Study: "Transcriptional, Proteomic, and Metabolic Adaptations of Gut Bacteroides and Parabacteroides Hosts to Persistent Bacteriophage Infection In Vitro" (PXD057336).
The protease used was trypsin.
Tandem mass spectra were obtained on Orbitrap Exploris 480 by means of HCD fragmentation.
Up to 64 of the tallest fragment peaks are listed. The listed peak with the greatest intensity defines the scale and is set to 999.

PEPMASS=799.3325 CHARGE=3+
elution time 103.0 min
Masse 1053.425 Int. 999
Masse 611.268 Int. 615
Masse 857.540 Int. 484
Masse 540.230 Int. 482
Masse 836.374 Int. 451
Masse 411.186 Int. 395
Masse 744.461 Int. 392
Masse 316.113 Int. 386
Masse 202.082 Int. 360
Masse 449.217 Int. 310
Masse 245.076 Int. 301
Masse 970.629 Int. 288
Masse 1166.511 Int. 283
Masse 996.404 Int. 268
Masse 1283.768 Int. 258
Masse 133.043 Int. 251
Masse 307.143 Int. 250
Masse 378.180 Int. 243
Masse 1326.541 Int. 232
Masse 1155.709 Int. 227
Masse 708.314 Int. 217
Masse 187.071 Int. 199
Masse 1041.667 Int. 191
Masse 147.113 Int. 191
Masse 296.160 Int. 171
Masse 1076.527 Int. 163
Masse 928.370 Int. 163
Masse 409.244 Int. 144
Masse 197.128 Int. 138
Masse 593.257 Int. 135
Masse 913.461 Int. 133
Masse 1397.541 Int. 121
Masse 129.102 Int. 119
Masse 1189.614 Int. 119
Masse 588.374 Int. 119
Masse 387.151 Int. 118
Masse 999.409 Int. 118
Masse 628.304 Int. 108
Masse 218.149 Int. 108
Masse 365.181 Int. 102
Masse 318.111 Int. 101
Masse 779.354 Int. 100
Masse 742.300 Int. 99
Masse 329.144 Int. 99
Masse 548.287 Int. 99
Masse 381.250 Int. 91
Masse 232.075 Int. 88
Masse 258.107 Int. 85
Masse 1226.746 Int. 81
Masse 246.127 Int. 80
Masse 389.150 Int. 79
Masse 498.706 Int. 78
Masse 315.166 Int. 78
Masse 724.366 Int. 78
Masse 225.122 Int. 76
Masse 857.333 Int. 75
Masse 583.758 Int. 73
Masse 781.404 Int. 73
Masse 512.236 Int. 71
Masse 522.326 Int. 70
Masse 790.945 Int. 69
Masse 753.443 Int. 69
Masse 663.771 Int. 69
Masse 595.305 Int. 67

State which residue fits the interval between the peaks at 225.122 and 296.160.
It works out to 71.038, which fits alanine (A) (residue mass 71.037).

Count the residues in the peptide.
Residue count: 23.

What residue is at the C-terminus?
K (lysine).

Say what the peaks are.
{"y1 +K": 147.113, "y2 +C[+57.0215]": 307.143, "y3 +A": 378.180, "y4 +A": 449.217, "y5 +V": 548.287, "y6 +C[+57.0215]": 708.314, "y7 +A": 779.354, "y8 +G": 836.374, "y9 +C[+57.0215]": 996.404, "y9^2": 498.706, "y10 +G": 1053.425, "y11 +I": 1166.511, "y11^2": 583.758, "y12 +C[+57.0215]": 1326.541, "y12^2": 663.771, "b2 +[-17.0265]-QI": 225.122, "b3 +A": 296.160, "b4 +D": 411.186, "b5 +E": 540.230, "b6 +A": 611.268, "b7 +M": 742.300, "b8 +D": 857.333, "b9 +A": 928.370, "b10 +A": 999.409, "y1-18": 129.102, "b6-18": 593.257, "a2": 197.128, "a5": 512.236, "int. AD": 187.071, "int. AC[+57.0215]": 232.075, "int. DE": 245.076, "int. DAA": 258.107, "int. ADE": 316.113, "int. AMD": 318.111, "int. DAAA": 329.144, "int. ADEA": 387.151, "int. AMDA": 389.150, "C(cam) immonium": 133.043}

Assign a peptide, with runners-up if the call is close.
* [-17.0265]-QIADEAMDAAAC[+57.0215]IGC[+57.0215]GAC[+57.0215]VAAC[+57.0215]K, 99%
Probably co-isolated: SNLGANAILGVSLAVAK, charge 2, m/z 799.47; its peaks: b2 202.082, y2 218.149, b3 315.166, y6 588.374, b7 628.304, y8 744.461, y9 857.540, y10 970.629, y11 1041.667, y12 1155.709, y13 1226.746, y14 1283.768